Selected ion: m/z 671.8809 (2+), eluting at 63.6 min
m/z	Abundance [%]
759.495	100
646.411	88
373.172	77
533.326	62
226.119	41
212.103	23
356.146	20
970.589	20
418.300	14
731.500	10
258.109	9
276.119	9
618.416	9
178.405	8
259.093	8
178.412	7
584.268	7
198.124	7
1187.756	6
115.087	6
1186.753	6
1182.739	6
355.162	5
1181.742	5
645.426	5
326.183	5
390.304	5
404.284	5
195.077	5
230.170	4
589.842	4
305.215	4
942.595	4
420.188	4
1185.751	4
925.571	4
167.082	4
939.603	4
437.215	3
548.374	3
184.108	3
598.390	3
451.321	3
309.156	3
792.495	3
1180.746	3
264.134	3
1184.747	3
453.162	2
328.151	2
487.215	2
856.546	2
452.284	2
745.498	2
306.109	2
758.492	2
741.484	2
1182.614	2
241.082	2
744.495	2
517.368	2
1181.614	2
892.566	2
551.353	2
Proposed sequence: [+304.2071]-IDIIPNPQE 99%
Chemical formula: C54[13C]7H100N12[15N]2O19 | Calculated monoisotopic mass: 1341.7465 Da | Precursor error: +0.6 ppm | Backbone bonds with an ion: 7 of 8 | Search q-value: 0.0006 | Peptide ends: one end was not made by the enzyme | Residues the ladder does not order: Q8-E9
Explained peaks: 759.50 b_4, 646.41 b_3, 373.17 y_3, 533.33 b_2, 226.12 int. PQ, 212.10 int. PN, 356.15 y_3-NH3, 970.59 b_6, 418.30 b_1, 731.50 a_4, 258.11 y_2-H2O, 276.12 y_2, 618.42 a_3, 259.09 y_2-NH3, 584.27 y_5, 198.12 int. PQ-CO, 355.16 y_3-H2O, 390.30 a_1, 305.22 cleaved tag, 942.60 a_6, 437.22 int. PNPQ, 184.11 int. PN-CO, 309.16 int. PNP, 487.22 y_4, 856.55 b_5, 741.48 b_4-H2O

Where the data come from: Organism: Homo sapiens. The proteins had been digested by trypsin. These are HCD spectra acquired on Orbitrap Fusion Lumos.